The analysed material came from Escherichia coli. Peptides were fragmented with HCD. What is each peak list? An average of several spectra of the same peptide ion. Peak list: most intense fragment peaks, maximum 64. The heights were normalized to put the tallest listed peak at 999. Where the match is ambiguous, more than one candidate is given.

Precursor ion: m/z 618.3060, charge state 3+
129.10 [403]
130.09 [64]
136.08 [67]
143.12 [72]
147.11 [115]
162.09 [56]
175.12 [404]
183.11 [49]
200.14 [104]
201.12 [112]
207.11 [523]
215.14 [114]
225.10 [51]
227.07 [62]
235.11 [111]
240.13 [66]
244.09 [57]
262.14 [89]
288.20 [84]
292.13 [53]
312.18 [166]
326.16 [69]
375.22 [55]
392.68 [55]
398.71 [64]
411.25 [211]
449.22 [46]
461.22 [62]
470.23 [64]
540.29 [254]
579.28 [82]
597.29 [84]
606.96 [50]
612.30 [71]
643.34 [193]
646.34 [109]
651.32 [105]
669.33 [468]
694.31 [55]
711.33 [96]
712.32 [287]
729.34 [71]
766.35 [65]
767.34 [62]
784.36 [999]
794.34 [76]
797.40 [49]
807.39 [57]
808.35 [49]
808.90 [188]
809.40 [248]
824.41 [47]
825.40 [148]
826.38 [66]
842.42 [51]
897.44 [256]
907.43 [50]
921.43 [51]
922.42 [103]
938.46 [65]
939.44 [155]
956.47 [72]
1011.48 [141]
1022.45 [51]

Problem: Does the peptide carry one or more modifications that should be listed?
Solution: No modifications to list.

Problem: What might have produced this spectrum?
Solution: QDEKLDINIDEEVHR
Match probability: 99%

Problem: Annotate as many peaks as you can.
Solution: 175.12: y1 | 227.07: b2-NH3 | 244.09: b2 | 312.18: y2 | 326.16: y5-H2O^2 | 392.68: y6^2 | 411.25: y3 | 449.22: y7^2 | 470.23: b8-NH3^2 | 540.29: y4 | 597.29: b5-NH3 | 612.30: precursor-H2O^3 | 651.32: y5-H2O | 669.33: y5 | 711.33: b6-H2O | 712.32: b6-NH3 | 729.34: b6 | 766.35: y6-H2O | 767.34: y6-NH3 | 784.36: y6 | 824.41: b7-H2O | 825.40: b7-NH3 | 842.42: b7 | 897.44: y7 | 938.46: b8-H2O | 939.44: b8-NH3 | 956.47: b8 | 1011.48: y8

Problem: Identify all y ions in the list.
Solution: y1, y2, y3, y4, y5, y6, y7 and y8.

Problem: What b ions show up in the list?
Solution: b2, b6, b7 and b8.

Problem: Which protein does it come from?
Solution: Acetyl-coenzyme A carboxylase carboxyl transferase subunit alpha (accA, P0ABD5), residues 28 to 42.